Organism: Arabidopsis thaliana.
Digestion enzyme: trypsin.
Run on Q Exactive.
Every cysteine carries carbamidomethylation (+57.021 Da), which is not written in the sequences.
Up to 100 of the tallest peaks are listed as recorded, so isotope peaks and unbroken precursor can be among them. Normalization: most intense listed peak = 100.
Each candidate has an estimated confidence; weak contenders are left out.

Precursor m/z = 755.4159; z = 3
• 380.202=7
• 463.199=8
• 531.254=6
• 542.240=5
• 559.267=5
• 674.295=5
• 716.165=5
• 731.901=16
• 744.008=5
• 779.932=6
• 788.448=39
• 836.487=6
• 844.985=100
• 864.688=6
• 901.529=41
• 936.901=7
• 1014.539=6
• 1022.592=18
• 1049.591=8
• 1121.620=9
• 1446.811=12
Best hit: GYNQILLNARPNGVNPNGKPK
Certainty: 90%
PTMs: none
Molecular formula: C99H162N32O29
Matched intensity: 77%
Order not fixed by the main ion series: G1-Y2, N3-Q4, N8-R10, P11-K21
Identified fragments:
| m/z | ion |
|---|---|
| 463.199 | b4 |
| 559.267 | b5-NH3 |
| 731.901 | y14++ |
| 779.932 | y15-NH3++ |
| 788.448 | y15++ |
| 836.487 | y8-NH3 |
| 844.985 | y16++ |
| 901.529 | y17++ |
| 1022.592 | y19++ |
| 1121.620 | y11 |